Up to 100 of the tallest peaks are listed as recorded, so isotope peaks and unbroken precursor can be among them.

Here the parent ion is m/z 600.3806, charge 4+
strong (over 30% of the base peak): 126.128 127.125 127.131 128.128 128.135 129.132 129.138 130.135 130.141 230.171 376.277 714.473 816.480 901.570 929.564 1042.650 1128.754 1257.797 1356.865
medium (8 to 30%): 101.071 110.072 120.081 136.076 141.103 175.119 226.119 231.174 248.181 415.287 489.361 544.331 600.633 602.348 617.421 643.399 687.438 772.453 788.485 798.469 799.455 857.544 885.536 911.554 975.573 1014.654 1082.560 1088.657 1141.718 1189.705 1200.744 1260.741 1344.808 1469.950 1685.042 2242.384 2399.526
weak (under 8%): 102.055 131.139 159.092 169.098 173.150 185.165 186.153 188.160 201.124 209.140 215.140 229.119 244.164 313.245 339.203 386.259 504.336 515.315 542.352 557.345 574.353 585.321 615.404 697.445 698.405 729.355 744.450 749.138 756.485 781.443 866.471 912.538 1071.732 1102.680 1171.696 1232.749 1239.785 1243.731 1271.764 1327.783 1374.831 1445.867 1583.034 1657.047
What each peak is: 376.277 [y1 +K[TMT6plex]] | 489.361 [y2 +I] | 617.421 [y3 +Q] | 714.473 [y4 +P] | 1071.732 [y5 +K[TMT6plex]] | 1128.754 [y6 +G] | 1257.797 [y7 +E] | 1356.865 [y8 +V] | 1469.950 [y9 +I] | 1583.034 [y10 +L] | 515.315 [b2 +[TMT6plex]-RE] | 602.348 [b3 +S] | 816.480 [b5 +LT] | 929.564 [b6 +L] | 1042.650 [b7 +I] | 1141.718 [b8 +V] | 1327.783 [b10 +EG] | 1685.042 [b11 +K[TMT6plex]] | 697.445 [y4-NH3] | 1239.785 [y7-H2O] | 585.321 [b3-NH3] | 698.405 [b4-NH3] | 798.469 [b5-H2O] | 799.455 [b5-NH3] | 911.554 [b6-H2O] | 912.538 [b6-NH3] | 574.353 [a3] | 788.485 [a5] | 901.570 [a6] | 1014.654 [a7] | 1657.047 [a11] | 201.124 [internal-SL] | 215.140 [internal-LT] | 226.119 [internal-PQ] | 229.119 [internal-VE] | 339.203 [internal-PQI] | 415.287 [internal-GK[TMT6plex]] | 544.331 [internal-EGK[TMT6plex]] | 643.399 [internal-VEGK[TMT6plex]] | 101.071 [immonium Q] | 102.055 [immonium E] | 230.171 [cleaved tag] | 126.128 [reporter] | 127.125 [reporter] | 127.131 [reporter] | 128.128 [reporter] | 128.135 [reporter] | 129.132 [reporter] | 129.138 [reporter] | 130.135 [reporter] | 130.141 [reporter] | 131.139 [reporter] | 231.174 [cleaved tag iso1]
Top candidate: [TMT6plex]-RESLTLIVEGK[TMT6plex]PQIK[TMT6plex] (99%)
Mods: a TMT 6/10/11-plex tag on the N-terminus, a TMT 6/10/11-plex tag on K11 and a TMT 6/10/11-plex tag on K15
Chemical formula: C100[13C]12H195N24[15N]3O29
Theoretical neutral mass: 2397.4928 Da
Intensity explained: 77%
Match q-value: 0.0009
Source protein: CD166 antigen (ALCAM, Q13740)
Location: 405-419
Measured neutral mass: 2397.493 Da

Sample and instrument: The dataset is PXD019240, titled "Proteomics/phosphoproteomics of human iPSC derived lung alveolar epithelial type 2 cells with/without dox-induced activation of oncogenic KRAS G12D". Origin (species): Homo sapiens. The sample: strain: iPSC line with NKX2-1 GFP and SFTPC tdTomato reporters; material: iPSC-derived alveolar epithelial type 2 cells; genotype: doxycycline-inducible KRAS G12D in AAVS1; extract: whole proteome; tmt mix: doxycycline vs vehicle. Proteolysis was carried out with trypsin. Mass spectrometer: Q Exactive HF-X. Fragment m/z values are singly charged equivalents where a charge could be assigned, and as recorded otherwise.